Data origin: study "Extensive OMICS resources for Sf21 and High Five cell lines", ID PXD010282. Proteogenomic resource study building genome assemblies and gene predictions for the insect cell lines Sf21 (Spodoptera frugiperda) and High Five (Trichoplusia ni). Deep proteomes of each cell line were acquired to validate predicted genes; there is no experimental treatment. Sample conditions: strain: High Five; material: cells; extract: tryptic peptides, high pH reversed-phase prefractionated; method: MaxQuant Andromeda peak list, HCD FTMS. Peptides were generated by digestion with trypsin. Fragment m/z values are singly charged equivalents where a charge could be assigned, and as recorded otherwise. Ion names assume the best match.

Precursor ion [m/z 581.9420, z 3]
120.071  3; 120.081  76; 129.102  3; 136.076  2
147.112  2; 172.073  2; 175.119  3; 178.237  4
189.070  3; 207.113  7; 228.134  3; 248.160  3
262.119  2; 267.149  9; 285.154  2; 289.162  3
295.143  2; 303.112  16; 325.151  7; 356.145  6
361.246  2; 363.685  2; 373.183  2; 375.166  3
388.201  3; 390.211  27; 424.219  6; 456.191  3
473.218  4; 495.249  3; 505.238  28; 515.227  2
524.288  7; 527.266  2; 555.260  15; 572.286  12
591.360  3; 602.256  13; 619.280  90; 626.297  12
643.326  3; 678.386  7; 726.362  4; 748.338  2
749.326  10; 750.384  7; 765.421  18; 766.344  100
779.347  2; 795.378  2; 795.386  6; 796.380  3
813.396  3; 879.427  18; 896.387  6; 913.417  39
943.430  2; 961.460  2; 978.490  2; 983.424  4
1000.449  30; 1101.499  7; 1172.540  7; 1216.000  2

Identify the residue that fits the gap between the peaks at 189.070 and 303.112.
A residue mass of 114.043, that of asparagine (N), matches the observed gap of 114.042.

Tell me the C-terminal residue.
Residue: arginine (R).

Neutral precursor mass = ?
Applying (m/z − 1.00728) × 3 yields 1742.804 Da.

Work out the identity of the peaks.
175.119 y1 +R; 289.162 y2 +N; 390.211 y3 +T; 505.238 y4 +D; 619.280 y5 +N; 766.344 y6 +F; 913.417 y7 +F; 1000.449 y8 +S; 1101.499 y9 +T; 1172.540 y10 +A; 189.070 b2 +MG; 303.112 b3 +N; 473.218 b5 +LG; 572.286 b6 +V; 643.326 b7 +A; 373.183 y3-NH3; 602.256 y5-NH3; 748.338 y6-H2O; 749.326 y6-NH3; 375.166 y6-NH3^2; 896.387 y7-NH3; 983.424 y8-NH3; 456.191 b5-NH3; 555.260 b6-NH3; 626.297 b7-NH3; 726.362 b8-H2O; 813.396 b9-H2O; 172.073 internal-GN; 228.134 internal-NL; 262.119 internal-FN; 267.149 internal-FF-CO; 285.154 internal-GNL; 295.143 internal-FF; 120.081 imm. F

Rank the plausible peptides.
{"MGNLGVATSFFNDTNR": 0.99}